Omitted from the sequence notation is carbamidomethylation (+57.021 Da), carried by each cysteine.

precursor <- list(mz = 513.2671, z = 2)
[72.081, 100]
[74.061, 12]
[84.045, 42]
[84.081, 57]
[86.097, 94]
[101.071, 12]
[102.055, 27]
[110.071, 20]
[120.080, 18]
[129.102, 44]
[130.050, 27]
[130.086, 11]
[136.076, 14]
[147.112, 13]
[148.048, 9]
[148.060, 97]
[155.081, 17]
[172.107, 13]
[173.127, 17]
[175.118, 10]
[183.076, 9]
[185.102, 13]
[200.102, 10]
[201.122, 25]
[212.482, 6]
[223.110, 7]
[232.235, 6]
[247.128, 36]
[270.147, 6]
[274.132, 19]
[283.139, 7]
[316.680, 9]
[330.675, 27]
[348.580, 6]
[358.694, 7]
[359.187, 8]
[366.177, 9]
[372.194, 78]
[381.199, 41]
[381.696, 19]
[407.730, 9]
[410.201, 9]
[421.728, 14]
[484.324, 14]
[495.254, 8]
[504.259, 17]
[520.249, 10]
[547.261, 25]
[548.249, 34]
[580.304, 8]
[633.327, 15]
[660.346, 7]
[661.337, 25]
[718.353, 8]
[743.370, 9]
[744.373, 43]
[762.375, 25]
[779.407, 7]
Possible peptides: {"QALDHLTVE": 0.95}
Mods: none
Formula: C44H72N12O16
Mass error: +0.7 ppm
Explained intensity: 60%
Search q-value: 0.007
Source protein: Formate-dependent phosphoribosylglycinamide formyltransferase (purT, A0ABN3ZM55)
Species: Bacillus atrophaeus
Precursor neutral mass: 1024.520 Da
Annotated peaks: y1 (148.060); y2 (247.128); b2 (200.102); b5^2 (283.139); b7 (779.407); y1-H2O (130.050); y5-H2O (580.304); b2-NH3 (183.076); b4-H2O (410.201); b5-H2O (547.261); b5-NH3 (548.249); b5-H2O^2 (274.132); b6-H2O (660.346); b6-H2O^2 (330.675); b7-NH3 (762.375); b7-H2O^2 (381.199); a1 (101.071); a2 (172.107); p-H2O^2 (504.259); int. TV-CO (173.127); int. TV (201.122); int. LDH (366.177); Imm-V (72.081); Imm-T (74.061); Imm-E-H2O (84.045); Imm-L/I (86.097); Imm-E (102.055); Imm-H (110.071)

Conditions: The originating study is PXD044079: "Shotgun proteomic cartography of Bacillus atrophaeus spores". The sample was sourced from Bacillus atrophaeus ATCC 9372. Sample details: strain: ATCC 9372; material: spores; extract: SDS-PAGE single band, trypsin digest. Enzymatic digestion was performed using trypsin. What were the spectra measured on? Q Exactive HF.